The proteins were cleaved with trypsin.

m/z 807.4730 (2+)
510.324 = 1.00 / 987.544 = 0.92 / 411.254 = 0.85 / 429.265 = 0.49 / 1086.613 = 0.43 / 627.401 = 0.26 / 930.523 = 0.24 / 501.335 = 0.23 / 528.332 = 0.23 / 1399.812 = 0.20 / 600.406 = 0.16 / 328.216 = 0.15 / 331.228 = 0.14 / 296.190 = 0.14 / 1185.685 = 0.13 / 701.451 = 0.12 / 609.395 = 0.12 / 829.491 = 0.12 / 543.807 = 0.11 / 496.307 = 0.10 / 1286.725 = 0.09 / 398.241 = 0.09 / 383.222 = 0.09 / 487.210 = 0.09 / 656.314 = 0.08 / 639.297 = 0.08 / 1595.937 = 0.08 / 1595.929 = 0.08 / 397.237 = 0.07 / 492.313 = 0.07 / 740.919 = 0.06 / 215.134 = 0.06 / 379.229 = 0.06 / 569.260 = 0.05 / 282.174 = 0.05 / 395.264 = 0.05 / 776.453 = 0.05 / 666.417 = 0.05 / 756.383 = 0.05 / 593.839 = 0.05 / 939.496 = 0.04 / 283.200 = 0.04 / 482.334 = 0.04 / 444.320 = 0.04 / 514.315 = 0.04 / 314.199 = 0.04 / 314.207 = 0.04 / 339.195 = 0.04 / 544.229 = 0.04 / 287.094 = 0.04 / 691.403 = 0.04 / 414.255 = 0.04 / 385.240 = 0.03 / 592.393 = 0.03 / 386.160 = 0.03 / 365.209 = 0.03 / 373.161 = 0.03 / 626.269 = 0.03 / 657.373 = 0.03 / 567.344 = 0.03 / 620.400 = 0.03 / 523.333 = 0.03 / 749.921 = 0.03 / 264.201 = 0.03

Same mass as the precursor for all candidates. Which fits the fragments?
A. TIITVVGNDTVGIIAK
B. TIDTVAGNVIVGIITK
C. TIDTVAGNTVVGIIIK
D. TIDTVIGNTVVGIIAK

(A)

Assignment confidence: 0.99
Annotation: y3-17 (314.207), y3 (331.228), b4-18 (411.254), b4 (429.265), y4 (444.320), y5 (501.335), b5-18 (510.324), b5 (528.332), y11^2+ (543.807), y6 (600.406), b6-18 (609.395), b6 (627.401), b7-18 (666.417), y14-18^2+ (691.403), y7 (701.451), y9 (930.523), y10 (987.544), y11 (1086.613), y12 (1185.685), y13 (1286.725), y14 (1399.812)